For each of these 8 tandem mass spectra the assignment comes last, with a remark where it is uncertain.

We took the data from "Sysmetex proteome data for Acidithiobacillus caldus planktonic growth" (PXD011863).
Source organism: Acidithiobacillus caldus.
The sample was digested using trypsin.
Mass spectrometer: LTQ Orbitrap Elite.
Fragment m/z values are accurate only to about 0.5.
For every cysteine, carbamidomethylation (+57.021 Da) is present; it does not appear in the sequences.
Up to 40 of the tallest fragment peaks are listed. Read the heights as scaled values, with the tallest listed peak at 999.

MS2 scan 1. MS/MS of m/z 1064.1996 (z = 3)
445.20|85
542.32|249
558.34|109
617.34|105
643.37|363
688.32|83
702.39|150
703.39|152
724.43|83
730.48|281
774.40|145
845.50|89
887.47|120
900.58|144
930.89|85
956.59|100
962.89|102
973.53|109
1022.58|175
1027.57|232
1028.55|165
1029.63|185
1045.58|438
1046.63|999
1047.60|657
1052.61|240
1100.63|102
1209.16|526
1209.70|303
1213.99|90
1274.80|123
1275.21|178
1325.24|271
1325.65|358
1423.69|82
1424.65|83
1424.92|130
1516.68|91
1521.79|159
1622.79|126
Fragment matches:
445.20	y4
542.32	y5 +P
643.37	y6 +T
774.40	y7 +M
845.50	y8 +A
973.53	y9 +Q
956.59	y18^2+
724.43	b7
887.47	b8 +Y
1521.79	b14
1622.79	b15 +T
1209.16	b23^2+
1274.80	b24^2+ +M
1325.65	b25^2+ +T
1100.63	b21-H2O^2+
Peptide call: N(deam)GNPNLLYAGTYLETPSLAQVQAMTPAQAR
Match confidence: 60%
Runners-up: NGN(deam)PNLLYAGTYLETPSLAQVQAMTPAQAR, 10%; NGNPN(deam)LLYAGTYLETPSLAQVQAMTPAQAR, 10%
The site of the modification is ambiguous.
Source protein: Pilus assembly protein FimV (BAE27_00580, A0A1E7YR21)
Location: 211-240

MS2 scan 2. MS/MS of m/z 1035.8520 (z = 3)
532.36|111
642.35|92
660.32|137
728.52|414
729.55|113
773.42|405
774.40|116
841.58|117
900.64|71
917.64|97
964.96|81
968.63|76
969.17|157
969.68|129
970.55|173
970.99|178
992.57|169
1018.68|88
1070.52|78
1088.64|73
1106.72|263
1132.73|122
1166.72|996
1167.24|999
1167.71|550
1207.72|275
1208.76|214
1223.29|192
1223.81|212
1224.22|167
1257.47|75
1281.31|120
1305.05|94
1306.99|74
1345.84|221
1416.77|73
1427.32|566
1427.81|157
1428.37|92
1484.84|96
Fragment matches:
532.36	y5
728.52	y7 +PV
841.58	y8 +L
969.68	y9 +Q
1106.72	y10 +H
1207.72	y11 +T
1306.99	y12 +V
968.63	y19^2+
1166.72	y23^2+
1223.29	y24^2+ +L
660.32	b5
773.42	b6 +L
1070.52	b9 +PAE
1132.73	b21^2+
1088.64	y10-H2O
642.35	b5-H2O
729.55	y7 13C
774.40	b6 13C
1208.76	y11 13C
Peptide call: HDYEDLPAEVGADLMAAVTHQLPVLSGQK isolated at M+1
Match confidence: 90%
Modifications: none
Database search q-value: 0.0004
Source protein: phosphoglucomutase (alpha-D-glucose-1,6-bisphosphate-dependent) (BAE27_09945, A0A1E7YLH4)
Location: 416-444

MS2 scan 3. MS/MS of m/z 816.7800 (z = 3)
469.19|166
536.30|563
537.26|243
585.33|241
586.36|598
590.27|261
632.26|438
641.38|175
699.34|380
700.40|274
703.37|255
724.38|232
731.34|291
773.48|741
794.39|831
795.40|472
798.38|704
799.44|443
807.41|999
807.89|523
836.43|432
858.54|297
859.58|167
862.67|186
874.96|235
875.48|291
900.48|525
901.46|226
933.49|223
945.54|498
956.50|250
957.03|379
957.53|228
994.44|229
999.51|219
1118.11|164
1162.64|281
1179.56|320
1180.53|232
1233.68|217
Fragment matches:
536.30	y4
699.34	y5 +Y
836.43	y6 +H
994.44	y8 +SA
1179.56	y10 +GQ
590.27	y10^2+
703.37	y12^2+ +LL
724.38	y19^3+
858.54	b7
945.54	b8 +S
875.48	b16^2+
956.50	b17^2+ +Y
999.51	y18-NH3^2+ or y18-H2O^2+
537.26	y4 13C
859.58	b7 13C
1180.53	y10 13C
Peptide call: YLRAQIISPLLGQSAHYPTYR isolated at M+1
Match confidence: 90%
Modifications: none
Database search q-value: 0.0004

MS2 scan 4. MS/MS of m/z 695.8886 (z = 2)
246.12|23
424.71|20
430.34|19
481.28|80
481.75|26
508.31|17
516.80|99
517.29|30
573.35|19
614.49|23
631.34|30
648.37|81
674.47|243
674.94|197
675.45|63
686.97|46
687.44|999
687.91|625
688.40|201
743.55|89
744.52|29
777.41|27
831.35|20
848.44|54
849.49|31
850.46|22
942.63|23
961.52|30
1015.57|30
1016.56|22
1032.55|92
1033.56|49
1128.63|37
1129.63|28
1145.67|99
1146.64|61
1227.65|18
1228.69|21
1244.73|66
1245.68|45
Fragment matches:
246.12	y2 +VK
430.34	y4 +AL
614.49	y6 +AL
743.55	y7 +E
648.37	b5
777.41	b6 +E
848.44	b7 +A
424.71	b7^2+
961.52	b8 +L
481.28	b8^2+
1032.55	b9 +A
516.80	b9^2+
1145.67	b10 +L
1244.73	b11 +V
631.34	b5-NH3
831.35	b7-NH3
1015.57	b9-NH3
1128.63	b10-NH3
1227.65	b11-NH3
686.97	parent-H2O^2+
744.52	y7 13C
849.49	b7 13C
1016.56	b9-NH3 13C
1033.56	b9 13C
1129.63	b10-NH3 13C
1146.64	b10 13C
1245.68	b11 13C
Peptide call: (carb)-RYAVDEALALVK
Match confidence: 65%

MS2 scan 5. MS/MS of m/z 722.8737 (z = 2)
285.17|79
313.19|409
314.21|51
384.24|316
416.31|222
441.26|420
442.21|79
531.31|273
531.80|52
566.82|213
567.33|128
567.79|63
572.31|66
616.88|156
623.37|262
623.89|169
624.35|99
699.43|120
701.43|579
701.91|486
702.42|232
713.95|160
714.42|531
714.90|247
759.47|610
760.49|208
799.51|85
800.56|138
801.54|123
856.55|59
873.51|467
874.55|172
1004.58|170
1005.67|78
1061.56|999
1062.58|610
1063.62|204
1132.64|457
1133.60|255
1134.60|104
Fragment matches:
416.31	y3 +LKR
531.31	y4 +D
759.47	y6 +PM
873.51	y7 +N
1004.58	y8 +M
1061.56	y9 +G
1132.64	y10 +A
566.82	y10^2+
623.37	y11^2+ +I
313.19	b3 +(carb)-GVI
384.24	b4 +A
441.26	b5 +G
572.31	b6 +M
856.55	y7-NH3
285.17	a3
713.95	parent-H2O^2+
442.21	b5 13C
760.49	y6 13C
874.55	y7 13C
1005.67	y8 13C
1062.58	y9 13C
1133.60	y10 13C
Peptide call: (carb)-GVIAGMNPMDLKR
Match confidence: 90%
Modifications: carbamylation on the N-terminus
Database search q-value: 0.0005
Source protein: Chaperonin GroEL (groEL, A0A1E7YW66)
Location: 106-118

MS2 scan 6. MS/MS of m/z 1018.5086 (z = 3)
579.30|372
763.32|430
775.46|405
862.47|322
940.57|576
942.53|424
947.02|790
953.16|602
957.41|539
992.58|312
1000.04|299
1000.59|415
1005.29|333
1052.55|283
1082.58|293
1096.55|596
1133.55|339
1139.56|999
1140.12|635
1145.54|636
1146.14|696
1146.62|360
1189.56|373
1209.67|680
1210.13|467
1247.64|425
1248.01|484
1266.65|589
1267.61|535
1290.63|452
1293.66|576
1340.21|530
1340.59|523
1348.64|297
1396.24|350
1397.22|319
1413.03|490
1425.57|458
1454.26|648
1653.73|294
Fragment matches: none
Peptide call: unknown

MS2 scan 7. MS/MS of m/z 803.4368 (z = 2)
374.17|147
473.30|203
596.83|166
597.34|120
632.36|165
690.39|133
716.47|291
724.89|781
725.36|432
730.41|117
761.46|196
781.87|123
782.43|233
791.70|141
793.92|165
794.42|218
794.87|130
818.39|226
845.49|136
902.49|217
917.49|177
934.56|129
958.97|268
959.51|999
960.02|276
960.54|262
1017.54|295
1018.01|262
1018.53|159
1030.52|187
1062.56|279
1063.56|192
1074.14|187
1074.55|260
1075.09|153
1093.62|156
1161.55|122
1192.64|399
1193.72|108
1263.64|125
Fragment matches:
761.46	y6
1062.56	y9 +ETA
1161.55	y10 +V
1030.52	b9
793.92	parent-H2O^2+
1063.56	y9 13C
Peptide call: TLQTVETAWEVSLK isolated at M+1
Match confidence: 40%

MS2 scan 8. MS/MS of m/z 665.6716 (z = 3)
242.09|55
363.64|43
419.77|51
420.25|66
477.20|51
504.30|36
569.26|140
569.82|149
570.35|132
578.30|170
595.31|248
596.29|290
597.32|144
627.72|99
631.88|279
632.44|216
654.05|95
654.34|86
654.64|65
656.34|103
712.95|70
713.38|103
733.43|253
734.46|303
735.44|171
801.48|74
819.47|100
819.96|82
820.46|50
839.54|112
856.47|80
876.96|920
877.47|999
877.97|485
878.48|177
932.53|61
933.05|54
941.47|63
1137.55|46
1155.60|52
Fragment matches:
801.48	y6
1155.60	y10
578.30	y10^2+
712.95	y12^2+ +RI
819.47	y14^2+ +NV
876.96	y15^2+ +D
627.72	y16^3+ +Q
242.09	b2 +LQ
363.64	b6^2+
839.54	b7 +I
420.25	b7^2+
1137.55	y10-H2O
569.26	y10-H2O^2+
Peptide call: LQDNVRIPGAETQYFDK isolated at M+1
Match confidence: 90%
Modifications: none
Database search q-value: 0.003
Source protein: 2,3,4,5-tetrahydropyridine-2,6-dicarboxylate N-succinyltransferase (dapD, A0A1E7YQ17)
Location: 69-85